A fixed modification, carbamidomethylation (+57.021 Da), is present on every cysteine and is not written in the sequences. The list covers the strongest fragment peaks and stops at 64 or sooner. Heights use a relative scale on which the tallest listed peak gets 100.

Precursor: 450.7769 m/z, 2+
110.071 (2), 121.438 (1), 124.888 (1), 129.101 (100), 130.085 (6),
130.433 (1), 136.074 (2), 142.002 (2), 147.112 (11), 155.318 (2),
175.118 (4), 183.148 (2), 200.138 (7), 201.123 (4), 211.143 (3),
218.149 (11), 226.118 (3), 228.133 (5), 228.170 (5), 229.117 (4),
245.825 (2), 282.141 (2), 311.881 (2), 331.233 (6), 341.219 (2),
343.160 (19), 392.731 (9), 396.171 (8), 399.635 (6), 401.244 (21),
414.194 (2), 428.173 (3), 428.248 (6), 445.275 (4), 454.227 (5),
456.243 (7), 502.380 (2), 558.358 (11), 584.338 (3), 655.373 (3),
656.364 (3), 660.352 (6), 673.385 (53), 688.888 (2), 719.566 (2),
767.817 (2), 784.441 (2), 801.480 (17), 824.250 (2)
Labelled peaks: y1+ (147.112) | y2+ (218.149) | y3+ (331.233) | y4+ (445.275) | y5+ (558.358) | y6+ (673.385) | y7+ (801.480) | y7++ (401.244) | b2+ (228.170) | y1-H2O+ (129.101) | y1-NH3+ (130.085) | y2-H2O+ (200.138) | y2-NH3+ (201.123) | y4-NH3+ (428.248) | y6-H2O+ (655.373) | y6-NH3+ (656.364) | y7-NH3++ (392.731) | b2-NH3+ (211.143) | int. LN (228.133) | int. DL (229.117) | int. LNI (341.219) | int. DLN (343.160) | int. DLNI (456.243)
Leading candidate: VKDLNIAK [99%]
Calculated monoisotopic mass: 899.5440 Da | Error: -5.3 ppm | Matched intensity: 82% | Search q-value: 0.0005 | Protein match: Translocation and assembly module TamB C-terminal domain-containing protein (Fjoh_1899, A5FIP0) | Protein positions: 487-494 | Order not fixed by the main ion series: none

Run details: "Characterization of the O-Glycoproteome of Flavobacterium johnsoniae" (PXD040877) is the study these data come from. The sample is from Flavobacterium johnsoniae UW101. Recorded for this sample: strain: UW101; material: soluble fraction; extract: SDS-PAGE gel bands, trypsin digest. Digestion: trypsin. The peptides were measured on Orbitrap Fusion Lumos.